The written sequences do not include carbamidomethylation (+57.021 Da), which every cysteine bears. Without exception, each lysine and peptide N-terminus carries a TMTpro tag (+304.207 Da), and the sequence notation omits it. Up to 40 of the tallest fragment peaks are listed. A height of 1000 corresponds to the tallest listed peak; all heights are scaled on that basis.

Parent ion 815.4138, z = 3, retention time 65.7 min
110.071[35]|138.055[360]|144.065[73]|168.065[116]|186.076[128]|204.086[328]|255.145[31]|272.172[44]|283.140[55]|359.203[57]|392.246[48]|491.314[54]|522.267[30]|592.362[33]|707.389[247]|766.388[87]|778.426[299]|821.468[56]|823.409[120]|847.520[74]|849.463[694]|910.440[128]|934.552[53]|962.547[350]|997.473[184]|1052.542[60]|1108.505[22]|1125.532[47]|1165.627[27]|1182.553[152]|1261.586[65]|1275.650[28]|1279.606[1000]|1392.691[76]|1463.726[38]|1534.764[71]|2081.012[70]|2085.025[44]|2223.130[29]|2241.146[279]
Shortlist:
#1 SVTDAALPGQSSGPFYSPR, carrying O-linked sugar of composition HexNAc1 (+203.079 Da) at an undetermined site, 90%
What each peak is: 138.055 (oxonium HexNAc fragment) | 144.065 (oxonium HexNAc fragment) | 168.065 (oxonium HexNAc-2H2O) | 186.076 (oxonium HexNAc-H2O) | 204.086 (oxonium HexNAc) | 255.145 (y2-17) | 272.172 (y2) | 283.140 (int(PGQ)) | 359.203 (y3) | 392.246 (b1) | 491.314 (b2) | 522.267 (y4) | 592.362 (b3) | 707.389 (b4) | 766.388 (y6) | 778.426 (b5) | 821.468 (a6) | 823.409 (y7) | 849.463 (b6) | 910.440 (y8) | 934.552 (a7) | 962.547 (b7) | 997.473 (y9) | 1108.505 (y10-17) | 1125.532 (y10) | 1182.553 (y11) | 1261.586 (y12-18) | 1279.606 (y12) | 1392.691 (y13) | 1463.726 (y14) | 1534.764 (y15) | 2241.146 (Y0)

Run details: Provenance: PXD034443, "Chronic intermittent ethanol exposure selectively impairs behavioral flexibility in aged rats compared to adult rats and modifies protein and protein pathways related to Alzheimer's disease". The sample under study is from Rattus norvegicus. The peptides come from proteins digested with trypsin. Acquisition was done on Q Exactive HF.